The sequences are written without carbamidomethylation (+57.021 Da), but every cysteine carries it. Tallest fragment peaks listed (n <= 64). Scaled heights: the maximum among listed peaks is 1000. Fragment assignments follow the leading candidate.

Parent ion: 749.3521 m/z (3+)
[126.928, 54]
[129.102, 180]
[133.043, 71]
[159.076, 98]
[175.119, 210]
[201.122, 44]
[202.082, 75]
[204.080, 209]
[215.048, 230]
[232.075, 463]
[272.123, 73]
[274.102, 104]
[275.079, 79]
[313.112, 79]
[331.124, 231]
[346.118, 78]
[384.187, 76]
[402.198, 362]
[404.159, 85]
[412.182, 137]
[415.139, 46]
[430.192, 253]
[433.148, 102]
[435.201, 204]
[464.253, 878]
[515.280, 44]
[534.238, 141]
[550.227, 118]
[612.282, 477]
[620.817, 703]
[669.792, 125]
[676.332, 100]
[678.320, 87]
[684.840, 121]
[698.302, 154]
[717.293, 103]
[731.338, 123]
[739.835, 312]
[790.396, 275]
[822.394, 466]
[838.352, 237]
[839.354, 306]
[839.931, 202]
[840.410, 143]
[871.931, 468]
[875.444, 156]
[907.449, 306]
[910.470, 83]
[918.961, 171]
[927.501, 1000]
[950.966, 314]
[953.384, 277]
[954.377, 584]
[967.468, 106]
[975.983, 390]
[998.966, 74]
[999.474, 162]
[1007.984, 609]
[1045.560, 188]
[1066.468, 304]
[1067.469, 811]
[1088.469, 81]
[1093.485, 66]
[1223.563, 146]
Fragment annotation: 175.119 -> y1 +R, 927.501 -> y7, 464.253 -> y7++, 620.817 -> y10++ +PTD, 684.840 -> y11++ +Q, 822.394 -> y13++ +M(ox)Q, 871.931 -> y14++ +V, 907.449 -> y15++ +A, 950.966 -> y16++ +S, 1007.984 -> y17++ +N, 232.075 -> b2 +AC, 346.118 -> b3 +N, 433.148 -> b4 +S, 910.470 -> y7-NH3, 676.332 -> y11-NH3++, 790.396 -> y13-CH4SO++, 839.931 -> y14-CH4SO++, 875.444 -> y15-CH4SO++, 918.961 -> y16-CH4SO++, 975.983 -> y17-CH4SO++, 999.474 -> y17-NH3++, 415.139 -> b4-H2O, 204.080 -> a2, 202.082 -> internal-NS, 275.079 -> internal-CN, 404.159 -> internal-M(ox)QQ, 133.043 -> immonium C(cam)
Best hit: ACNSAVM(ox)QQPTDPEEIRQR
Match probability: 90%
PTMs: oxidation on M7; Theoretical neutral mass: 2245.0216 Da; Share of listed intensity explained: 52%; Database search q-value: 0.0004; Order taken from the database: A1-C2, M7-Q8, P10-D12, P13-Q18
Probably mixed in: TGDGVIDCKDMER/2 at m/z 748.33, with 159.076 -> b2, 274.102 -> b3, 331.124 -> b4, 430.192 -> b5, 435.201 -> y3, 550.227 -> y4, 678.320 -> y5, 838.352 -> y6, 953.384 -> y7, 1066.468 -> y8

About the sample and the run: The digest was prepared with trypsin. Frag. method: HCD.